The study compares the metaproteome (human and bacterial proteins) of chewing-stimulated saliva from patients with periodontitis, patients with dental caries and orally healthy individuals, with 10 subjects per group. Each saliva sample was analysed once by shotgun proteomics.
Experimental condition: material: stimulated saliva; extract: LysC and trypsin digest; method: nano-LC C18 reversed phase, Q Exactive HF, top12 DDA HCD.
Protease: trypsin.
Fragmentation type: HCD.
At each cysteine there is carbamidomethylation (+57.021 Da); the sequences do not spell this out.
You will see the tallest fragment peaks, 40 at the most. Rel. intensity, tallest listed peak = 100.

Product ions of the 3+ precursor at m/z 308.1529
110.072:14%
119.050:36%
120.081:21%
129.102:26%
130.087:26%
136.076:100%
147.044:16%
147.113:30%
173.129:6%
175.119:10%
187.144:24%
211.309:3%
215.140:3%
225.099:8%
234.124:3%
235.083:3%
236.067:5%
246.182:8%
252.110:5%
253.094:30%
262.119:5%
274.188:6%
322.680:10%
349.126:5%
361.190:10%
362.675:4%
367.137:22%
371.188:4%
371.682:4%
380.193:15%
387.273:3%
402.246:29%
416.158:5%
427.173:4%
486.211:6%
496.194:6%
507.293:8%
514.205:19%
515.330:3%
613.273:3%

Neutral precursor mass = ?
It comes to 921.437 Da, via (m/z − 1.00728) × 3.

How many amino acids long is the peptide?
A total of 7 residues.

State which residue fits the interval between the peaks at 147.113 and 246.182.
The gap amounts to 99.069; the matching residue is valine (V) at residue mass 99.068.

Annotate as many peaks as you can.
110.07 = immonium H, 120.08 = immonium F, 129.10 = y1-H2O, 130.09 = y1-NH3, 136.08 = immonium Y, 147.11 = y1, 225.10 = int(DH-CO), 234.12 = int(NF-CO), 246.18 = y2, 252.11 = int(HN), 253.09 = int(DH), 262.12 = int(NF), 322.68 = y5^2+, 361.19 = int(NFV), 367.14 = int(DHN), 371.19 = y6-H2O^2+, 371.68 = y6-NH3^2+, 380.19 = y6^2+, 416.16 = b3, 507.29 = y4, 514.21 = int(DHNF)

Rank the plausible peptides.
YDHNFVK (confidence 0.99)

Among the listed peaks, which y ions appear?
y1, y2, y4, y5 and y6.

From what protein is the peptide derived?
Dipeptidyl peptidase 1 (CTSC, P53634), residues 170 to 176.